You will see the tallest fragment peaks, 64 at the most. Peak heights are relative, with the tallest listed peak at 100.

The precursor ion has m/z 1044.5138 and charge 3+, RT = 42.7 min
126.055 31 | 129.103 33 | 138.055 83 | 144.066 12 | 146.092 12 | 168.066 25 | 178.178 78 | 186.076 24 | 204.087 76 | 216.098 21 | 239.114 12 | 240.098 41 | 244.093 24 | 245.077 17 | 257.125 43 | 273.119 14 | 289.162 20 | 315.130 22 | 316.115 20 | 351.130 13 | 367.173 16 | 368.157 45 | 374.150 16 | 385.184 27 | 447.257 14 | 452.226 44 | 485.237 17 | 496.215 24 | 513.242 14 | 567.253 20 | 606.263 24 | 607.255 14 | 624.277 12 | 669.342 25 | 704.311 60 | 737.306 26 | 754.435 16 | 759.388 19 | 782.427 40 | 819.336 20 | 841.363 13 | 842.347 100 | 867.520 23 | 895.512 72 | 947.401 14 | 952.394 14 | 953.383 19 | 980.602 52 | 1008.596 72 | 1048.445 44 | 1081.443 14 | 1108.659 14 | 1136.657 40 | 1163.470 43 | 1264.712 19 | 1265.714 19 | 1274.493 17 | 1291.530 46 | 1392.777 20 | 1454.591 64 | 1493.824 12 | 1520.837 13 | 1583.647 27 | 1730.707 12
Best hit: RQQQQLLIQQQQQQQQQQPQQ[Deamidated]NHMS at M+1
Match confidence: 0.40
Next best: RQQQQLLIQQQQQQQ[Deamidated]QQQPQQN[Deamidated]HMS (prob. 0.15); RQQQQLLIQQQQQQQ[Deamidated]QQQPQQ[Deamidated]NHMS (prob. 0.05); RQQQQLLIQQQQQQQQ[Deamidated]QQPQQ[Deamidated]NHMS (prob. 0.05); none of these (prob. 0.35)
Assignments, taking the likeliest candidate: [(374.150, "y3"), (385.184, "int. QQQ"), (513.242, "int. QQQQ"), (606.263, "int. PQQ[Deamidated]NH"), (669.342, "b5"), (737.306, "int. PQQ[Deamidated]NHM"), (754.435, "a6"), (782.427, "b6"), (842.347, "y7"), (867.520, "a7"), (895.512, "b7"), (952.394, "y8-H2O"), (953.383, "y8-NH3"), (980.602, "a8"), (1008.596, "b8"), (1081.443, "y9-NH3"), (1108.659, "a9"), (1136.657, "b9"), (1264.712, "b10"), (1265.714, "b10 13C"), (1392.777, "b11"), (1520.837, "b12")]

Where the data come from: The sample: organism: Mus musculus; material: brain; treatment: hexosaminidase. Proteins were digested with trypsin. Which instrument and fragmentation? Orbitrap Fusion Lumos and HCD.